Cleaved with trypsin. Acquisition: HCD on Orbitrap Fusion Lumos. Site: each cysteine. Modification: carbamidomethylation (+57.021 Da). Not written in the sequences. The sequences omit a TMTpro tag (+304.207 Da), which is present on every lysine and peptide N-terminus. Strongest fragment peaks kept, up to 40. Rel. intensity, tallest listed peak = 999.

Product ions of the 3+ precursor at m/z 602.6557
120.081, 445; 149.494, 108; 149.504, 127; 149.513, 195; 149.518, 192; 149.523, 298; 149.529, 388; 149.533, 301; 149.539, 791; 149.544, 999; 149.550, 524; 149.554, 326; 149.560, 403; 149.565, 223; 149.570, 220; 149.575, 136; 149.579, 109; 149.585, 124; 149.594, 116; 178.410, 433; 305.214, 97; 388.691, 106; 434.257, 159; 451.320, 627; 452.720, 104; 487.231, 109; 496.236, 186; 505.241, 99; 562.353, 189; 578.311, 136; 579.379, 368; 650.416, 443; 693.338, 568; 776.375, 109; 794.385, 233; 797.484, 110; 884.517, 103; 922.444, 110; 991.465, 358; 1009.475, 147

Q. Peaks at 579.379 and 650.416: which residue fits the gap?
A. The difference is 71.037, which corresponds to alanine (A), residue mass 71.037.

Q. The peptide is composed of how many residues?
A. Number of residues: 11.

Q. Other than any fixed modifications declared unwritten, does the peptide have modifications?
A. No, there is none to report.

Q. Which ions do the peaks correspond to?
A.
m/z 451.32: y1
m/z 579.38: y2
m/z 650.42: y3
m/z 797.48: y4
m/z 884.52: y5
m/z 434.26: b1
m/z 578.31: b3
m/z 693.34: b4
m/z 794.39: b5
m/z 922.44: b6
m/z 1009.48: b7
m/z 562.35: y2-NH3
m/z 776.38: b5-H2O
m/z 991.47: b7-H2O
m/z 120.08: imm(F)
m/z 305.21: tag ion

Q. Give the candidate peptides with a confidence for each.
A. ESGDTQSFAQK, 99%